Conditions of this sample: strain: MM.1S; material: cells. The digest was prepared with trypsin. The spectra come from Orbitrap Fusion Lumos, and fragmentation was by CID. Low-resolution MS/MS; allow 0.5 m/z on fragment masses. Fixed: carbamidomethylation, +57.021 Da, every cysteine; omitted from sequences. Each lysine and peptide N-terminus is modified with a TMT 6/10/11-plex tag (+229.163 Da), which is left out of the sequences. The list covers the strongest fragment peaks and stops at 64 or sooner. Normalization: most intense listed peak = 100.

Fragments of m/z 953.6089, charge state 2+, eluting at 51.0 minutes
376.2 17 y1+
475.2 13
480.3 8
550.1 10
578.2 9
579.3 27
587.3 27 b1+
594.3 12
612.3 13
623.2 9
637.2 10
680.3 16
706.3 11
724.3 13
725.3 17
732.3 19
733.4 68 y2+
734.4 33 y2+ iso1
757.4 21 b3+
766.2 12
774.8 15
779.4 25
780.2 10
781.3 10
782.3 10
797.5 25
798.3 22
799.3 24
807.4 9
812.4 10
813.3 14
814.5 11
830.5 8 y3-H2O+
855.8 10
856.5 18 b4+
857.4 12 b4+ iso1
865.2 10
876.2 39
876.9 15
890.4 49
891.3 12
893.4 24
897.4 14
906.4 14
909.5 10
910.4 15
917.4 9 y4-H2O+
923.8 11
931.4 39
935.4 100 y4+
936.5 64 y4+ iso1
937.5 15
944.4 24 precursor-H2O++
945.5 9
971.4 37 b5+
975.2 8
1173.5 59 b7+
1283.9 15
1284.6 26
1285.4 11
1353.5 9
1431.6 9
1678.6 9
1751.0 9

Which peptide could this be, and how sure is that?
KAVVDSDKK [98%]

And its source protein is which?
Probable ATP-dependent RNA helicase DDX46 (DDX46, Q7L014, Homo sapiens), residues 272 to 280; it is shared, with other genes numbering 1.

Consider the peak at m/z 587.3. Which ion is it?
The peak at m/z 587.3 belongs to b1+, i.e. the first residue (K), charge 1+.

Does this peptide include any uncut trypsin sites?
2, C-terminal to K1 and K8.